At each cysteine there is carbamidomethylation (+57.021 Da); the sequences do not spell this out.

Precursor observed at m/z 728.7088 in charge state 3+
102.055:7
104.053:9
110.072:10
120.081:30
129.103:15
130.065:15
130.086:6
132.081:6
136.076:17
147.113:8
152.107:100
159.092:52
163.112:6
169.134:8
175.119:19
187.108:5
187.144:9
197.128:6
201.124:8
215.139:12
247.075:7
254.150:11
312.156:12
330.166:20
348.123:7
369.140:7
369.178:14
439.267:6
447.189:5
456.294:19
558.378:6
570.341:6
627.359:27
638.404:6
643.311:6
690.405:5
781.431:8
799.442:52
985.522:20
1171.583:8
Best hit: LTDMVTVGK[+68.0262]DAWATGNPALR, probability 0.90
Modified residues: crotonylation on K9 | Elemental formula: C96H154N26O30S | Calculated mass: 2183.1045 Da | Error: +0.0 ppm | Matched intensity: 57% | Bonds covered: 9 of 19 | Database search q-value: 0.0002 | Protein match: D-alanyl-D-alanine carboxypeptidase DacC (dacC, P08506) | Species: Escherichia coli | Measured neutral mass: 2183.105 Da
Fragment annotation: 104.05: imm. M | 159.09: imm. W | 175.12: y1 | 187.14: a2 | 197.13: b2-18 | 201.12: internal VT | 215.14: b2 | 247.08: internal DM | 254.15: internal GK[+68.0262] | 312.16: b3-18 | 330.17: b3 | 348.12: internal TDM | 369.18: internal GK[+68.0262]D | 439.27: y4-17 | 447.19: internal TDMV | 456.29: y4 | 570.34: y5 | 627.36: y6 | 643.31: b6-18 | 781.43: y8-18 | 799.44: y8 | 985.52: y9 | 1171.58: y11

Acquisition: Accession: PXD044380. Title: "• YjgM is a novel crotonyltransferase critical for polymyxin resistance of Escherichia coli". The origin of the sample is Escherichia coli. Sample conditions: material: whole-cell protein; genotype: wild type; extract: crotonyl-lysine peptide enrichment. Proteolysis was carried out with trypsin. Fragmentation: HCD; instrument: Q Exactive.